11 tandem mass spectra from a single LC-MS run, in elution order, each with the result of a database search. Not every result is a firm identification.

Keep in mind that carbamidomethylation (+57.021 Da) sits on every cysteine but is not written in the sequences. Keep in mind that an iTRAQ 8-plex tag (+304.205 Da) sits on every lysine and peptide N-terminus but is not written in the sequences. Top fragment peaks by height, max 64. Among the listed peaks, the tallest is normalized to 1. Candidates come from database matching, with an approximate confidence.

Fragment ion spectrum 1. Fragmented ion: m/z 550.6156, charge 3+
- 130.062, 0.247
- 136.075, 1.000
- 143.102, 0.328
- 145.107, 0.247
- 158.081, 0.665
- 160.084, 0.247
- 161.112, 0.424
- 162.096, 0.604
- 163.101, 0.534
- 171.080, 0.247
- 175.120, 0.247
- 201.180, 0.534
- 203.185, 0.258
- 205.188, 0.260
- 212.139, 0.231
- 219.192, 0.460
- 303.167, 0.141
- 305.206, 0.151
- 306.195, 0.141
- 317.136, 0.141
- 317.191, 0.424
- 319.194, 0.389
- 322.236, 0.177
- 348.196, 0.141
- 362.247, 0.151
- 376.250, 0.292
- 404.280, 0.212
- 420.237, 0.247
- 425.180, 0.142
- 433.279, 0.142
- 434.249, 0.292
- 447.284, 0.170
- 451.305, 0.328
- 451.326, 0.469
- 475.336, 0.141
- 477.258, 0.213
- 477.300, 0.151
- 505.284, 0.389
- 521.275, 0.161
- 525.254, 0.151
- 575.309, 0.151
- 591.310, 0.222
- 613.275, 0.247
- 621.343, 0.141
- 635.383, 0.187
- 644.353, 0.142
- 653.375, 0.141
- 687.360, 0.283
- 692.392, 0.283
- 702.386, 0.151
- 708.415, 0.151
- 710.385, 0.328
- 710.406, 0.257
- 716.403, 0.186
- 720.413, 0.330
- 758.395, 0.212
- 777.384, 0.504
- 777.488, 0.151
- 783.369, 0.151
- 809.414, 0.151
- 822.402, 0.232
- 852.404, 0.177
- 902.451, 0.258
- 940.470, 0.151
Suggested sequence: DGWGGYGSDK
Estimated confidence: 0.75
Next best: none
Precursor neutral mass: 1648.825 Da
Identified fragments: 136.075 = imm Y, 420.237 = b1, 451.326 = y1, 477.258 = b2, 653.375 = y3, 692.392 = y4-H2O, 710.406 = y4, 777.384 = b5

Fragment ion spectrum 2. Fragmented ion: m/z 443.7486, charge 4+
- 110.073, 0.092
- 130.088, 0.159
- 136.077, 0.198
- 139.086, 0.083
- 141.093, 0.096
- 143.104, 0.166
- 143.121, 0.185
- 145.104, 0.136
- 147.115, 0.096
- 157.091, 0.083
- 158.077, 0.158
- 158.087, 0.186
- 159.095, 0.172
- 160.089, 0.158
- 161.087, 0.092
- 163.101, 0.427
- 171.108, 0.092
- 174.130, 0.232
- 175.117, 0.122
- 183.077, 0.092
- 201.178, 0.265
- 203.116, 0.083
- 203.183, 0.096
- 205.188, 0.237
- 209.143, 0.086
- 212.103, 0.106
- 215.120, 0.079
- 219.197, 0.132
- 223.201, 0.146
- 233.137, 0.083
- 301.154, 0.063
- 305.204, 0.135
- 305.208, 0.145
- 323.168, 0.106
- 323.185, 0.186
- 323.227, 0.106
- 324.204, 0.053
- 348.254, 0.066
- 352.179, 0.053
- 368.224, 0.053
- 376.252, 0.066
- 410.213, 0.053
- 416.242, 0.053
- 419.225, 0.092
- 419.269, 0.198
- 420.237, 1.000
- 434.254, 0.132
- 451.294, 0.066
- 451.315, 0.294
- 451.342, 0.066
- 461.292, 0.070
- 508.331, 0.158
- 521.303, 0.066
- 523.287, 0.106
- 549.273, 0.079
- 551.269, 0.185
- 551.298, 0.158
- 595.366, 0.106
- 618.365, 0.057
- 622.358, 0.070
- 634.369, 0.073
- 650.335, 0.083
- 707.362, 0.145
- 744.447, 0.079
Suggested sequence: DMVGIAQTGSGK
Estimated confidence: 0.90
Next best: none
From protein: RNA helicase (DDX17, A0ABI7YED6); Position in protein: 210-221; Precursor neutral mass: 1770.965 Da
Identified fragments: 305.208 = tag ion, 420.237 = b1, 451.315 = y1, 508.331 = y2, 523.287 = a2, 551.269 = b2, 595.366 = y3, 622.358 = a3, 634.369 = y4-H2O, 650.335 = b3, 707.362 = b4

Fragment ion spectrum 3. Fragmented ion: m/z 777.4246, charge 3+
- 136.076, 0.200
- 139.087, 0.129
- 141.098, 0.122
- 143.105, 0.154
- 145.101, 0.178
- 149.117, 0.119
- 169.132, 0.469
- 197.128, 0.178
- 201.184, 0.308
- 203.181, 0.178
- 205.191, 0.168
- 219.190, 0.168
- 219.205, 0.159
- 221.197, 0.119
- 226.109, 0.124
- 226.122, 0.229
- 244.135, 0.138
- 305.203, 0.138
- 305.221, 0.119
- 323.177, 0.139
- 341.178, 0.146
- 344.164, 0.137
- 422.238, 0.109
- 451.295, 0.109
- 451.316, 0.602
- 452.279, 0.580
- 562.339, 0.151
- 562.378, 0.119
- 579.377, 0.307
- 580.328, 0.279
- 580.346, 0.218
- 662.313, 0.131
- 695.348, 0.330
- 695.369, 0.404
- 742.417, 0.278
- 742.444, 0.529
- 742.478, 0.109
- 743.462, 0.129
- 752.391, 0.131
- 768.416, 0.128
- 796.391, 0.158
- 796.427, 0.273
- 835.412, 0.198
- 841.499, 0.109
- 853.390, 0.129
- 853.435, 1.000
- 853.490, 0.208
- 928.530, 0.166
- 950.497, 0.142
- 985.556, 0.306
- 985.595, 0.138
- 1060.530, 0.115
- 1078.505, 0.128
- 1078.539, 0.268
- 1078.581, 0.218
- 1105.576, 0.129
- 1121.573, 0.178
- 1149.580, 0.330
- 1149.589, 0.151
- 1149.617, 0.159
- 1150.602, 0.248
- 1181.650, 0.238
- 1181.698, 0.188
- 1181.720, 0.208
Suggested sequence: FQDTGPQAPVGSVYQK
Estimated confidence: 0.99
Next best: none
Precursor neutral mass: 2329.252 Da
Identified fragments: 136.076 = imm Y, 169.132 = internal PV-CO, 197.128 = internal PV, 451.316 = y1, 452.279 = b1, 562.339 = b2-H2O, 579.377 = y2, 580.346 = b2, 695.369 = b3, 742.444 = y3, 768.416 = a4, 796.427 = b4, 835.412 = b5-H2O, 841.499 = y4, 853.435 = b5, 928.530 = y5, 950.497 = b6, 985.556 = y6, 1060.530 = b7-H2O, 1078.539 = b7, 1149.580 = b8, 1181.698 = y8

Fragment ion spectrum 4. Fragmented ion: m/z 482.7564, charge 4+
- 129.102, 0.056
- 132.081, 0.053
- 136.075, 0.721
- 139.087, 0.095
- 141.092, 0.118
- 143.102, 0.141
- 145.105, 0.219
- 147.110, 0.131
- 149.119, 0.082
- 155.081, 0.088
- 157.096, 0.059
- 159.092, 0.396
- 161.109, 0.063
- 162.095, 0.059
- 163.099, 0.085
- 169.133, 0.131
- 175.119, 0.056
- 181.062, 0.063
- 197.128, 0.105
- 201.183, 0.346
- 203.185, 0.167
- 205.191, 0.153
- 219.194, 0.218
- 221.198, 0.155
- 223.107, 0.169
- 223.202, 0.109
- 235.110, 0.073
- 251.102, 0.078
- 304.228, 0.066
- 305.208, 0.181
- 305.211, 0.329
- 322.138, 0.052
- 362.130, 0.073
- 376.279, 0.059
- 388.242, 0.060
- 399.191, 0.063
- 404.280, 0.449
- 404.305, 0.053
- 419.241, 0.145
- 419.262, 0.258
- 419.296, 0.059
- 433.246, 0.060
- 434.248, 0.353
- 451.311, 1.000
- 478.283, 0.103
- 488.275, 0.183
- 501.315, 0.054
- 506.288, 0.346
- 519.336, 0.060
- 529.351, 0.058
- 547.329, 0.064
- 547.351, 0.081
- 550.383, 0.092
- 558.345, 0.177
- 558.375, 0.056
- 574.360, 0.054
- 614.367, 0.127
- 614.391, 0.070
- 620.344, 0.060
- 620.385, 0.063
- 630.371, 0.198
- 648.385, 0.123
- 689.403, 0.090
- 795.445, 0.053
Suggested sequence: NSLESYAFNM(+15.99)K
Estimated confidence: 0.90
Next best: none
From protein: Heat shock protein family A (Hsp70) member 8 (HSPA8, A0ABI7YYV4); Position in protein: 549-559; Precursor neutral mass: 1926.996 Da
Identified fragments: 136.075 = imm Y, 305.211 = tag ion, 322.138 = internal SYA, 419.262 = b1, 451.311 = y1, 488.275 = b2-H2O, 506.288 = b2

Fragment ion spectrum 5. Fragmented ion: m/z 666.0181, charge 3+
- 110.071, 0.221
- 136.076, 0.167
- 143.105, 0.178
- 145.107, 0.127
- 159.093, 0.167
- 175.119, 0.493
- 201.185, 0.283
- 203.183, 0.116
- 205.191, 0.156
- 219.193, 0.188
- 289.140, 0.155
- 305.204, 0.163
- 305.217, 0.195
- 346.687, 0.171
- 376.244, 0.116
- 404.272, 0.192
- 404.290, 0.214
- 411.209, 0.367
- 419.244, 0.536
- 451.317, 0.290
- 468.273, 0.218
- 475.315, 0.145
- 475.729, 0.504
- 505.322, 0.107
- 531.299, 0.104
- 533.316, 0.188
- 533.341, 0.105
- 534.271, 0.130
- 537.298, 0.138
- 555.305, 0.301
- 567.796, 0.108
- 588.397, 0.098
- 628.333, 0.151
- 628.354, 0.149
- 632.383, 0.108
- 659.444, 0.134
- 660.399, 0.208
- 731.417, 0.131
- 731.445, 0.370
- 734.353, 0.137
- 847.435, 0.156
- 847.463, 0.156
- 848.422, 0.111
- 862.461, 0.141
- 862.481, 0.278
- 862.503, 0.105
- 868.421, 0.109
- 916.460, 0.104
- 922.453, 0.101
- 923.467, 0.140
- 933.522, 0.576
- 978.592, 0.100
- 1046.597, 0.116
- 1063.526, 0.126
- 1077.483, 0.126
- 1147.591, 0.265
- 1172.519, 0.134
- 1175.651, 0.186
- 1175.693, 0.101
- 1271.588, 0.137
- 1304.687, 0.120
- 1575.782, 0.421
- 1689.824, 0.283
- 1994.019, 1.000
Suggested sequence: YSHEEIAMATVTALR
Estimated confidence: 0.99
Next best: none
From protein: Fructose-bisphosphate aldolase (ALDOA, A0ABI7ZTN8); Position in protein: 323-337; Precursor neutral mass: 1995.032 Da
Identified fragments: 110.071 = imm H, 136.076 = imm Y, 175.119 = y1, 346.687 = b3^2, 411.209 = b4^2, 468.273 = b1, 475.729 = b5^2, 537.298 = b2-H2O, 555.305 = b2, 567.796 = b7^2, 660.399 = y6, 731.445 = y7, 862.481 = y8, 933.522 = y9, 1046.597 = y10, 1063.526 = b6, 1175.651 = y11, 1304.687 = y12

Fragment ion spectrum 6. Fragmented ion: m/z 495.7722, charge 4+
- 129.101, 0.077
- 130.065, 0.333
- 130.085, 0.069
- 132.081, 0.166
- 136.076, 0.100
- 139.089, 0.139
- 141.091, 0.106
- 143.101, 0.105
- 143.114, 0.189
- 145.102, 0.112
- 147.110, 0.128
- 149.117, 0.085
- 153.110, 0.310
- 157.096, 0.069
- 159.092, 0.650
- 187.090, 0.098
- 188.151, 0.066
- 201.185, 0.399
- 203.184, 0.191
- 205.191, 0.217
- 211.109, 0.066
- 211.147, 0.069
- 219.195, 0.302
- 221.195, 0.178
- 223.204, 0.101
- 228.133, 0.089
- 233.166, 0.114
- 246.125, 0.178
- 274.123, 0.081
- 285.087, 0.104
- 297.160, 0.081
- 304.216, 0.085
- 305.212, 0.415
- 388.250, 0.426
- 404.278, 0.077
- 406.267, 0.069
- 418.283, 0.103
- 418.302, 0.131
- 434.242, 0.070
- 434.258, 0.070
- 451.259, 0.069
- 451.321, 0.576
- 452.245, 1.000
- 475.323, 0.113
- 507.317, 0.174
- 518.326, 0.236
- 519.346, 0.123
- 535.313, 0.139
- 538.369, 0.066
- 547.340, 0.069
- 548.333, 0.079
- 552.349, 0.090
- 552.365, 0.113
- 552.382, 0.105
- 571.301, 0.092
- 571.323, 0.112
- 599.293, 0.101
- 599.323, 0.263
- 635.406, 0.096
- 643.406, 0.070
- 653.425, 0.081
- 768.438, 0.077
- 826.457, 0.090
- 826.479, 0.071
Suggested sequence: M(+15.99)FIGGLSWDTTK
Estimated confidence: 0.99
Next best: none
From protein: RRM domain-containing protein (HNRNPD, A0ABI7Z1L1); Position in protein: 300-311; Precursor neutral mass: 1979.060 Da
Identified fragments: 159.092 = imm W, 305.212 = tag ion, 451.321 = y1, 452.245 = b1, 552.365 = y2, 571.323 = a2, 599.323 = b2, 635.406 = y3-H2O, 653.425 = y3, 768.438 = y4, 826.457 = b5

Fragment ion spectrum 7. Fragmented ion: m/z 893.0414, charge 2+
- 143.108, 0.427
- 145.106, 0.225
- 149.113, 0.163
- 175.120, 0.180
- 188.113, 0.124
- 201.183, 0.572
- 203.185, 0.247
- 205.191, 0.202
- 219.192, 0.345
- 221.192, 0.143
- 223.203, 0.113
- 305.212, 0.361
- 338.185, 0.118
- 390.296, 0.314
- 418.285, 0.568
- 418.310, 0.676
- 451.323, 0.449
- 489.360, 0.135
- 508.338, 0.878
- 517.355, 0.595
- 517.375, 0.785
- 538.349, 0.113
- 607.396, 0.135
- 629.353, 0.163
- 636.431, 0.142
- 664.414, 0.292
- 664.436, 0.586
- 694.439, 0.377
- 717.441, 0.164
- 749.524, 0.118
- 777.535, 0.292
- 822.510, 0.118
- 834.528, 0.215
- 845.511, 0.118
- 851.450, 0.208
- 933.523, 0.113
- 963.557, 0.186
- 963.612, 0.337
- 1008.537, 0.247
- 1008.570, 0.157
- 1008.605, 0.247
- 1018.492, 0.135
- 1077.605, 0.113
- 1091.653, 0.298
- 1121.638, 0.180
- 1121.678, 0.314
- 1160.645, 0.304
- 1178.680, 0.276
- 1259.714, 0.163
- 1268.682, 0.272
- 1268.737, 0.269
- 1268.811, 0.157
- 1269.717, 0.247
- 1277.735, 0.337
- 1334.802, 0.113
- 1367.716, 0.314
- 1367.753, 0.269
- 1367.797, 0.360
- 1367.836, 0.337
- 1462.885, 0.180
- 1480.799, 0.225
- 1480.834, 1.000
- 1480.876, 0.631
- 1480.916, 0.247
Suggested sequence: LVFLGEQSVGK
Estimated confidence: 0.99
Next best: none
Precursor neutral mass: 1784.068 Da
Identified fragments: 305.212 = tag ion, 390.296 = a1, 451.323 = y1, 508.338 = y2, 517.355 = b2, 607.396 = y3, 636.431 = a3, 664.436 = b3, 694.439 = y4, 822.510 = y5, 834.528 = b5, 933.523 = y6-H2O, 1008.570 = y7, 1091.653 = b7, 1121.638 = y8, 1160.645 = b8-H2O, 1178.680 = b8, 1259.714 = b9-H2O, 1268.737 = y9, 1277.735 = b9, 1367.797 = y10

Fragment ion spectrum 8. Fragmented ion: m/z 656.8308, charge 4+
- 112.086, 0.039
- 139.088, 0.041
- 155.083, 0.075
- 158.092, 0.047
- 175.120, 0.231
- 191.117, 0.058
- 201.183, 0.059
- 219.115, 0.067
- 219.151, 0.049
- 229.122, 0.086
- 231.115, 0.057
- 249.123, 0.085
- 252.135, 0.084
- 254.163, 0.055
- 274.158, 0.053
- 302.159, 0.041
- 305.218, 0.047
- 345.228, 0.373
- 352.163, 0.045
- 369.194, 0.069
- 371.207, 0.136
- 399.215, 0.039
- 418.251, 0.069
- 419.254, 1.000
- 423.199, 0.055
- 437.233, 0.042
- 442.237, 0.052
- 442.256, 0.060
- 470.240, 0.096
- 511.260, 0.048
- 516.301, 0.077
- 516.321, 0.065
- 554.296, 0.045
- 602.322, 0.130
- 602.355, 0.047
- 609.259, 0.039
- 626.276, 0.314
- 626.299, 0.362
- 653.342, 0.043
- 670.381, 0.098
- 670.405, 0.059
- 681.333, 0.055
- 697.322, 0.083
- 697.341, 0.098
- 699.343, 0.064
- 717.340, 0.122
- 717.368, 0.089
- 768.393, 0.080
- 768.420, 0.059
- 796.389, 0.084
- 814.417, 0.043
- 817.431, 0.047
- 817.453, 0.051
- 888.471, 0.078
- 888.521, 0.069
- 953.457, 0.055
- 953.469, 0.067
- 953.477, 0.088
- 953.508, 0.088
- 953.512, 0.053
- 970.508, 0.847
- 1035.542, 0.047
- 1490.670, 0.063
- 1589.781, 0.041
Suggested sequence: NPPGFAFVEFEDPRDAADAVR
Estimated confidence: 0.99
Next best: none
From protein: RRM domain-containing protein (SRSF3, A0ABI7WTN3); Position in protein: 91-111; Precursor neutral mass: 2623.294 Da
Identified fragments: 112.086 = imm R-NH3, 155.083 = internal PG, 158.092 = y1-NH3, 175.120 = y1, 252.135 = internal PPG, 254.163 = internal PR, 345.228 = y3, 419.254 = b1, 423.199 = internal GFAF, 437.233 = y8^2, 442.237 = y4-H2O, 470.240 = internal PPGFA, 511.260 = internal PRDAA, 516.301 = b2, 602.322 = y6, 670.381 = b4, 681.333 = y12^2, 699.343 = y7-H2O, 717.340 = y7, 817.453 = b5, 888.471 = b6, 953.477 = y9-NH3, 970.508 = y9, 1035.542 = b7, 1490.670 = y13, 1589.781 = y14

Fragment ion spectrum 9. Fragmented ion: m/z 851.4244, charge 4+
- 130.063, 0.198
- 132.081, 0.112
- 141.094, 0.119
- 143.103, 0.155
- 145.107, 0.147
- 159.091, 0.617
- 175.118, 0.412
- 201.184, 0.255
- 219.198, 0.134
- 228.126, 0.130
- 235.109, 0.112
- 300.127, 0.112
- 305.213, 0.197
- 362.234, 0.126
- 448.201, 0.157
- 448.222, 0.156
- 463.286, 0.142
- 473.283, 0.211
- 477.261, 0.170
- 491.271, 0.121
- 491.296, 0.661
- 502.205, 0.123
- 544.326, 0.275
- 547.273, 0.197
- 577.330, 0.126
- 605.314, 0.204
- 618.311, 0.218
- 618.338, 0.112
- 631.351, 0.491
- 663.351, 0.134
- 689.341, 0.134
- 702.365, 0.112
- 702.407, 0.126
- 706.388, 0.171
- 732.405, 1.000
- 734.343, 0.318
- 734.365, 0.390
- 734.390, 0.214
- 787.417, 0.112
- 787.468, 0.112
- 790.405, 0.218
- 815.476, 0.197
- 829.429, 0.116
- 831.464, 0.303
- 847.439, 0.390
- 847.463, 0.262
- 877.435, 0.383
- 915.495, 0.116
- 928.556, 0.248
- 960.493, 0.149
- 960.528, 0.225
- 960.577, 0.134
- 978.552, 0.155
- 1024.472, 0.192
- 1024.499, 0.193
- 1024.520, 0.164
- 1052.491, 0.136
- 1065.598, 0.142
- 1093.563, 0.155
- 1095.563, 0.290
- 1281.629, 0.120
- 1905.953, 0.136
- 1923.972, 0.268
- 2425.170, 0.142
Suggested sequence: GDGAELIWDKDDPSAMDFVTSAANLR
Estimated confidence: 0.99
Next best: none
From protein: SUMO-activating enzyme subunit 2 (UBA2, A0ABI7XL37); Position in protein: 337-362; Precursor neutral mass: 3401.668 Da
Identified fragments: 159.091 = imm W, 175.118 = y1, 305.213 = tag ion, 362.234 = b1, 473.283 = y4, 477.261 = b2, 544.326 = y5, 605.314 = b4, 631.351 = y6, 732.405 = y7, 734.365 = b5, 829.429 = b6-H2O, 831.464 = y8, 847.439 = b6, 847.463 = b10^2, 960.528 = b7, 978.552 = y9, 1093.563 = y10, 1905.953 = b12-H2O, 1923.972 = b12, 2425.170 = b17

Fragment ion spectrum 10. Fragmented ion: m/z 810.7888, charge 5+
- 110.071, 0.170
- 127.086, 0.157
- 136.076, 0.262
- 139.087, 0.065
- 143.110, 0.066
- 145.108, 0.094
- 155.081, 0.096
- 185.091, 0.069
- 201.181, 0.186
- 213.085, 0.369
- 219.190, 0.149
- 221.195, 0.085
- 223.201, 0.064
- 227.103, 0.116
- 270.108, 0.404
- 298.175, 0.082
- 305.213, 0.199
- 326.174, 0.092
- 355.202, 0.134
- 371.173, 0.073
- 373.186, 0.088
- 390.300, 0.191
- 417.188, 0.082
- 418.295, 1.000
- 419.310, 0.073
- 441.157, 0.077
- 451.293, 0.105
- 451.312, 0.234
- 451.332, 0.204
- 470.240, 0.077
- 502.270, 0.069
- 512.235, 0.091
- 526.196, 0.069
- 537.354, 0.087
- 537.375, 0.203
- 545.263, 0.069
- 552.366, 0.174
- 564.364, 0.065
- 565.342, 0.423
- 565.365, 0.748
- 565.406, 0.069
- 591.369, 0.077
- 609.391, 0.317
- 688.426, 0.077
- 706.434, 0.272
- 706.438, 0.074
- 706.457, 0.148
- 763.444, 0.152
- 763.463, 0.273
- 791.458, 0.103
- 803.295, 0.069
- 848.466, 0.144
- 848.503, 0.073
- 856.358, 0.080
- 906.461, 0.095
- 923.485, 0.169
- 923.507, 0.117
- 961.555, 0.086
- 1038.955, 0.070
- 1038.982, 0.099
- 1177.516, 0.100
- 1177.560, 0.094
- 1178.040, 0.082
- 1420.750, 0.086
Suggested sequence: LFPEGLDQTDMHGDSEYNIMFGPDICGPGTK
Estimated confidence: 0.90
Next best: none
From protein: Calreticulin (CALR, A0ABI8ARZ6); Position in protein: 112-142; Precursor neutral mass: 4048.908 Da
Identified fragments: 110.071 = imm H, 127.086 = internal GP-CO, 136.076 = imm Y, 155.081 = internal GP, 185.091 = internal PD-CO, 213.085 = internal PD, 227.103 = internal PE, 270.108 = internal GPD, 305.213 = tag ion, 390.300 = a1, 418.295 = b1, 441.157 = internal DMHG, 451.312 = y1, 512.235 = internal PEGLD, 537.375 = a2, 552.366 = y2, 565.365 = b2, 591.369 = y3-H2O, 609.391 = y3, 688.426 = y4-H2O, 706.438 = y4, 763.463 = y5, 791.458 = b4, 848.466 = b5, 906.461 = y6-NH3, 923.485 = y6, 961.555 = b6, 1038.982 = b16^2, 1177.516 = b18^2, 1420.750 = b10

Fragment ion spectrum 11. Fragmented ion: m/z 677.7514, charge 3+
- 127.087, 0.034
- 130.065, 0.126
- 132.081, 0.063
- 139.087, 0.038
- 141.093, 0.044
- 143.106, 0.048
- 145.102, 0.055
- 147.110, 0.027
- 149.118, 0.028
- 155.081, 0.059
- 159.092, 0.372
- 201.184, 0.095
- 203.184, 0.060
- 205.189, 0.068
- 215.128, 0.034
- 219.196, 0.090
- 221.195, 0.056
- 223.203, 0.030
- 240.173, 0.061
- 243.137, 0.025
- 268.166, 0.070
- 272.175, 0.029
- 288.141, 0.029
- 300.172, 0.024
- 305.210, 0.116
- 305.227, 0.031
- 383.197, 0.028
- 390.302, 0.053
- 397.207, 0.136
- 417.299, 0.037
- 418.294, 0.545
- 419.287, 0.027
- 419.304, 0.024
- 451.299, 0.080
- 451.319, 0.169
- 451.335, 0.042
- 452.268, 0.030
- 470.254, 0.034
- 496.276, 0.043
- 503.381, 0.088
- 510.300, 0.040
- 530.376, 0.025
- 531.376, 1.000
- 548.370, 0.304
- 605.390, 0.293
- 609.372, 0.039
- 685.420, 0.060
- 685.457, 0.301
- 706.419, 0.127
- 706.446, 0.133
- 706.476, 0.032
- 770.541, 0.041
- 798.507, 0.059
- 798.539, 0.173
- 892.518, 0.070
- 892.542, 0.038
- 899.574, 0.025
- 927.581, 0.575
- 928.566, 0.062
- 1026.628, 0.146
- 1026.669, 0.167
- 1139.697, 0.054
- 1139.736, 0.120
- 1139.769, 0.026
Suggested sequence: LLPGIEVLWTGPK
Estimated confidence: 0.99
Next best: none
From protein: GH84 domain-containing protein (OGA, A0ABI7X6M0); Position in protein: 241-253; Precursor neutral mass: 2030.232 Da
Identified fragments: 127.087 = internal PG-CO, 155.081 = internal PG, 159.092 = imm W, 268.166 = internal LPG, 272.175 = internal LW-CO, 300.172 = internal LW, 390.302 = a1, 397.207 = internal PGIE, 418.294 = b1, 451.319 = y1, 496.276 = internal PGIEV, 503.381 = a2, 531.376 = b2, 548.370 = y2, 605.390 = y3, 685.457 = b4, 706.446 = y4, 770.541 = a5, 798.539 = b5, 892.518 = y5, 927.581 = b6, 1139.736 = b8

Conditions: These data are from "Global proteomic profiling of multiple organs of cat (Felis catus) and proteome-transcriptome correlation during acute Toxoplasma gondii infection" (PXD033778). Taxonomy: Felis catus. Experimental condition: time: 7 days post-infection. The proteins were cleaved with trypsin. MS instrument: TripleTOF 5600.